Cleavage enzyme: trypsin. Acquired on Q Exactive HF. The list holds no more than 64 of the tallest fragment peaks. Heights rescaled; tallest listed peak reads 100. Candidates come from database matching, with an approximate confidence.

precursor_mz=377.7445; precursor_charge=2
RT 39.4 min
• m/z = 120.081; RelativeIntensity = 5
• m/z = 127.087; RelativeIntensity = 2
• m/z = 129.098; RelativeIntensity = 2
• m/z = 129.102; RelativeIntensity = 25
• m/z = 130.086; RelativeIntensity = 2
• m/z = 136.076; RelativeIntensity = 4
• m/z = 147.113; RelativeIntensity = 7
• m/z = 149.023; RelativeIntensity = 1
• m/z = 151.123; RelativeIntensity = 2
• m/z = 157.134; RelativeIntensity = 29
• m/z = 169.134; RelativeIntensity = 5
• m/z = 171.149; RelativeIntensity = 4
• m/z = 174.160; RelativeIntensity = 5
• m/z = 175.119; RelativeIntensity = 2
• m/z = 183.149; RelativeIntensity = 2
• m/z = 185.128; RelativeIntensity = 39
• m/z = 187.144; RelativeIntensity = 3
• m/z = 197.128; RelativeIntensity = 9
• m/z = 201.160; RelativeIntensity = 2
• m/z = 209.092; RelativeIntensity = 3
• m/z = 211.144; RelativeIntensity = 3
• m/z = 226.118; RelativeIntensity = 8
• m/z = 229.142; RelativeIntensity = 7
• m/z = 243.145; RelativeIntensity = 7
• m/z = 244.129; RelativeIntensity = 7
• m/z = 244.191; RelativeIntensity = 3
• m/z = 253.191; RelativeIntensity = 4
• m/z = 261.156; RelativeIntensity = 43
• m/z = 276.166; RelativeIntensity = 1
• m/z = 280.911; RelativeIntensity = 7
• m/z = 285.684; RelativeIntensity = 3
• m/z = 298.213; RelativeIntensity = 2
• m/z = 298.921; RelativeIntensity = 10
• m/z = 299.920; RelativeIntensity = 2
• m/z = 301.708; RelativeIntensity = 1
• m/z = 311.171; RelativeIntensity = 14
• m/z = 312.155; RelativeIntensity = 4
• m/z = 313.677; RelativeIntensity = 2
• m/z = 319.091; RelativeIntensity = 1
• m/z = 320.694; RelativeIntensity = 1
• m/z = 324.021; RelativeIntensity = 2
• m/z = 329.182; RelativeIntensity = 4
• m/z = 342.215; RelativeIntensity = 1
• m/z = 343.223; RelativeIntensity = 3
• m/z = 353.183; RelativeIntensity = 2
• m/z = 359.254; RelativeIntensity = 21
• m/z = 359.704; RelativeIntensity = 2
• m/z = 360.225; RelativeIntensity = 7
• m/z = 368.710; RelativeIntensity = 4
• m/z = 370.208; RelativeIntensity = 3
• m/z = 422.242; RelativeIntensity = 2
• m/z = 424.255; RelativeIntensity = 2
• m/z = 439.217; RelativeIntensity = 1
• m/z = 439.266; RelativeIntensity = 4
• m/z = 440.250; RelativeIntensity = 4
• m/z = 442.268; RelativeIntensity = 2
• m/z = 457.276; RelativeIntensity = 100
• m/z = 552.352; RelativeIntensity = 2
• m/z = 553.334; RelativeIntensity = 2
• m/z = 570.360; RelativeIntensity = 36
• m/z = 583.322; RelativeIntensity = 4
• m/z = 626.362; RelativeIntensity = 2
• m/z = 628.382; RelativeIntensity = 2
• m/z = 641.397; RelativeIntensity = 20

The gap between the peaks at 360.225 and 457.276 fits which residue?
The gap amounts to 97.051; the matching residue is proline (P) at residue mass 97.053.

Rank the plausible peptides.
LAIPVNK
P(correct): 0.99

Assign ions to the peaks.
{"147.113": "y1", "261.156": "y2", "360.225": "y3", "457.276": "y4", "229.142": "y4++", "570.360": "y5", "285.684": "y5++", "641.397": "y6", "185.128": "b2", "298.213": "b3", "129.102": "y1-H2O", "130.086": "y1-NH3", "243.145": "y2-H2O", "244.129": "y2-NH3", "342.215": "y3-H2O", "439.266": "y4-H2O", "440.250": "y4-NH3", "553.334": "y5-NH3", "157.134": "a2", "169.134": "internal PV-CO", "183.149": "internal IP-CO", "197.128": "internal PV", "211.144": "internal IP", "311.171": "internal PVN", "424.255": "internal IPVN"}